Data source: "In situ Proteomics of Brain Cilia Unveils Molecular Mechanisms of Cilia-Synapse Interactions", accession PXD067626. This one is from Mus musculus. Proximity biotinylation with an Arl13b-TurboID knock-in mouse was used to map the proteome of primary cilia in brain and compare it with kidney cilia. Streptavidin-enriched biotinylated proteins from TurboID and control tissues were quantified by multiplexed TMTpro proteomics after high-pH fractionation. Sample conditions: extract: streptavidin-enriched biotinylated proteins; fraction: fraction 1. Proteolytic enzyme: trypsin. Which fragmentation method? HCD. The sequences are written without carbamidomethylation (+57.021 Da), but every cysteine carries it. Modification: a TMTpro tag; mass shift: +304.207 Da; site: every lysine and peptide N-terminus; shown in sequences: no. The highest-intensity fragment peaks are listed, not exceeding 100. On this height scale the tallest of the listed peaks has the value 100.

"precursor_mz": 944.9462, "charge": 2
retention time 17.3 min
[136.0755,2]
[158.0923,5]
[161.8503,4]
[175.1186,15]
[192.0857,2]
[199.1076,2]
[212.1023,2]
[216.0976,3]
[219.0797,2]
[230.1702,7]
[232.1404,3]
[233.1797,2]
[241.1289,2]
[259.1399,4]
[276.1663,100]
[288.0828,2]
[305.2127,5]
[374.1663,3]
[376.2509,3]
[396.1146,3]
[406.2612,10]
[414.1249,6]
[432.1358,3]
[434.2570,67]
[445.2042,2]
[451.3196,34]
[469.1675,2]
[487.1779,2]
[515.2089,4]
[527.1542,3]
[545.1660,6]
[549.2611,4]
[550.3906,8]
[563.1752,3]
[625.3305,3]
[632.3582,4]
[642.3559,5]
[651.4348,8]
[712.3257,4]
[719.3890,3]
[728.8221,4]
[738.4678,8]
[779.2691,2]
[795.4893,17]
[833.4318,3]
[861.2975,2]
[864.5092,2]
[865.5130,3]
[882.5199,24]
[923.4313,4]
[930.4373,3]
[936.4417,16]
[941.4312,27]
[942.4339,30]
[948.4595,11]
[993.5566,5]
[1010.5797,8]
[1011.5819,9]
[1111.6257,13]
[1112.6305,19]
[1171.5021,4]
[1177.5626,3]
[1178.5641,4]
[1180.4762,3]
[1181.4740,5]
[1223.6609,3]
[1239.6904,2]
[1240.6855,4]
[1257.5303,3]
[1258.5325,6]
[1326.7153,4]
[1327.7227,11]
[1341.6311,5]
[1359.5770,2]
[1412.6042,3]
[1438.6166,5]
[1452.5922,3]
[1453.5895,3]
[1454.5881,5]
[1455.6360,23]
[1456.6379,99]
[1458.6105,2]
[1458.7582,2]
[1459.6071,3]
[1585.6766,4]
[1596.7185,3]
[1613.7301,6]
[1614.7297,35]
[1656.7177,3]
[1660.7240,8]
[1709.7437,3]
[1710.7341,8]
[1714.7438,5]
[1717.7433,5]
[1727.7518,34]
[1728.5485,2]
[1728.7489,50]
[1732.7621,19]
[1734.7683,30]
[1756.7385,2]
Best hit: EPTSNDTQYSADTR - 99%
PTMs: only the fixed ones | Calculated mass: 1887.8771 Da | Error: +0.4 ppm | Share of listed intensity explained: 35% | Bonds covered: 9 of 13 | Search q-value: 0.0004 | Neutral mass: 1887.878 Da | Order taken from the database: P2-T3, T7-Q8, S10-D12
Explained peaks: [(136.0755, "immonium Y"), (158.0923, "y1-NH3"), (175.1186, "y1"), (259.1399, "y2-NH3"), (276.1663, "y2"), (305.2127, "cleaved tag"), (374.1663, "y3-NH3"), (406.2612, "a1"), (434.2570, "b1"), (445.2042, "y4-NH3"), (515.2089, "int PTSND"), (549.2611, "y5"), (632.3582, "b3"), (712.3257, "y6"), (719.3890, "b4"), (833.4318, "b5"), (941.4312, "y8"), (942.4339, "y8 iso1"), (948.4595, "b6"), (1177.5626, "b8"), (1178.5641, "b8 iso1"), (1257.5303, "y11"), (1438.6166, "y13-NH3"), (1455.6360, "y13"), (1613.7301, "b12")]